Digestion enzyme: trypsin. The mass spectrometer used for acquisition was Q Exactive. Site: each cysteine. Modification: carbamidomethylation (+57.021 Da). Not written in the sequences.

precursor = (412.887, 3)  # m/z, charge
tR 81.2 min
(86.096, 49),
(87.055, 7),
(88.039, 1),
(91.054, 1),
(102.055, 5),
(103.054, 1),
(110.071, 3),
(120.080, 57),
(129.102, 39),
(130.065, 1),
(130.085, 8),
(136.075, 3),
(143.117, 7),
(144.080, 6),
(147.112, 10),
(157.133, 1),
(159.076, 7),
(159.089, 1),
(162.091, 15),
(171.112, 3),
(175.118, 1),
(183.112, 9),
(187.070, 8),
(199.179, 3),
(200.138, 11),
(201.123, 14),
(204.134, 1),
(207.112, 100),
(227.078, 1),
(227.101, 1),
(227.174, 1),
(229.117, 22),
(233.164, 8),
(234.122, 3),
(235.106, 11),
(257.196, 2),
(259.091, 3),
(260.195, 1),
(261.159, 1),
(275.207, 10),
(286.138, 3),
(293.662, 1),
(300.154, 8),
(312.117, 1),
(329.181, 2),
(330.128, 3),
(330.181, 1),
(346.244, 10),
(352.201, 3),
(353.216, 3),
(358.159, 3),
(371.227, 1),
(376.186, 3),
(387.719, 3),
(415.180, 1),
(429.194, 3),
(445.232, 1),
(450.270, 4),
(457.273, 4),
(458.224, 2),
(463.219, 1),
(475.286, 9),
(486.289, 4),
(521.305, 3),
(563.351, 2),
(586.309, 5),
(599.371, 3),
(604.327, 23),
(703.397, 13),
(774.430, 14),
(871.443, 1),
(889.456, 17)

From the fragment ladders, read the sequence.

Precursor m/z = 412.887, charge = 3+, neutral mass = 1235.639 Da.

y ladder from the C-terminus, baseline water + proton = 19.018:
y1 147.112: +128.094 = K
y2 275.207: +128.095 = K
y3 346.244: +71.037 = A
y4 475.286: +129.042 = E
y5 604.327: +129.041 = E
y6 703.397: +99.070 = V
y7 774.430: +71.033 = A
y8 889.456: +115.026 = D
End of the y ladder to MH+: 347.19 = a gap of unknown composition

b ladder as read from the N-terminus, with a proton (1.007) as the base:
b2 235.106: +234.099 = a mass that would fit A + Y, or F + S, or H + P
b4 463.219: +228.113 = a mass that would fit D + L/I, or E + V, or M + P

b 235.106 plus y 889.456 differs from the neutral mass plus two protons by 113.09 = L/I

So far the sequence reads [234.099]LDAVEEAKK, with masses in place of the unread parts. L stands for leucine or isoleucine, which have the same mass.

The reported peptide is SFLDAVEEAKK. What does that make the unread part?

234.099 Da is SF, whose residues add up to 234.100.
Whole peptide: calculated 1235.640 Da, measured 1235.639.

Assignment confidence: 99%
Annotation: 147.112 (y1), 275.207 (y2), 346.244 (y3), 475.286 (y4), 604.327 (y5), 703.397 (y6), 352.201 (y6++), 774.430 (y7), 387.719 (y7++), 889.456 (y8), 445.232 (y8++), 235.106 (b2), 463.219 (b4), 129.102 (y1-H2O), 130.085 (y1-NH3), 257.196 (y2-H2O), 457.273 (y4-H2O), 293.662 (y5-H2O++), 871.443 (y8-H2O), 330.181 (b3-H2O), 207.112 (a2), 143.117 (internal AV-CO), 159.076 (internal DA-CO), 171.112 (internal AV), 187.070 (internal DA), 200.138 (internal AK), 201.123 (internal LD-CO), 229.117 (internal LD), 233.164 (internal FL-CO), 259.091 (internal EE), 261.159 (internal FL), 286.138 (internal DAV), 300.154 (internal LDA), 312.117 (internal EEA-H2O), 329.181 (internal EAK), 330.128 (internal EEA), 358.159 (internal VEE), 376.186 (internal FLD), 415.180 (internal DAVE), 429.194 (internal AVEE), 458.224 (internal EEAK), 86.096 (immonium L/I), 88.039 (immonium D), 102.055 (immonium E), 120.080 (immonium F)